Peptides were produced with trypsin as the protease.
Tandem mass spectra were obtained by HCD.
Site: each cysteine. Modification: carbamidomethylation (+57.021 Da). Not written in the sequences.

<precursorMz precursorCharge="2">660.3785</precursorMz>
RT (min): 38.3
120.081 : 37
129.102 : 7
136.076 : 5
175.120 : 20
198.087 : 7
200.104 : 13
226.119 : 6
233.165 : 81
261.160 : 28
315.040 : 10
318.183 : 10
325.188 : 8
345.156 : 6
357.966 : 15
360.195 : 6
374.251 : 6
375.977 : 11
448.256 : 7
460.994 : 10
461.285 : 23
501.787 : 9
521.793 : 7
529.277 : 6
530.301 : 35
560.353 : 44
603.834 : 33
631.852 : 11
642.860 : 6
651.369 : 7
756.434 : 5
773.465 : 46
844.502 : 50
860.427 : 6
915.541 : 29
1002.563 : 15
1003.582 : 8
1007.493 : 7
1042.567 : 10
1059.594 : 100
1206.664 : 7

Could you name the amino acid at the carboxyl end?
Arginine, R.

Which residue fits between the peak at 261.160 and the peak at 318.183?
Between the peaks lies a gap of 57.023, matching glycine (G), for which the residue mass is 57.021.

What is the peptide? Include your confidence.
LFGSAANVVSAKR (99%)

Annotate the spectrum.
ion	m/z
immonium F	120.081
y1	175.120
a2	233.165
b2	261.160
b3	318.183
y3	374.251
y4	461.285
y10^2	501.787
y11-NH3^2	521.793
b6-H2O	529.277
y11^2	530.301
y5	560.353
y12^2	603.834
parent-H2O^2	651.369
y7-NH3	756.434
y7	773.465
y8	844.502
y9	915.541
y10	1002.563
y11-NH3	1042.567
y11	1059.594
y12	1206.664

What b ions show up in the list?
b2 and b3.

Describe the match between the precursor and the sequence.
The expected m/z is 660.3751, making the error +5.1 ppm.

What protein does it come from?
E3 SUMO-protein ligase ZBED1 (ZBED1, O96006), residues 621 to 633.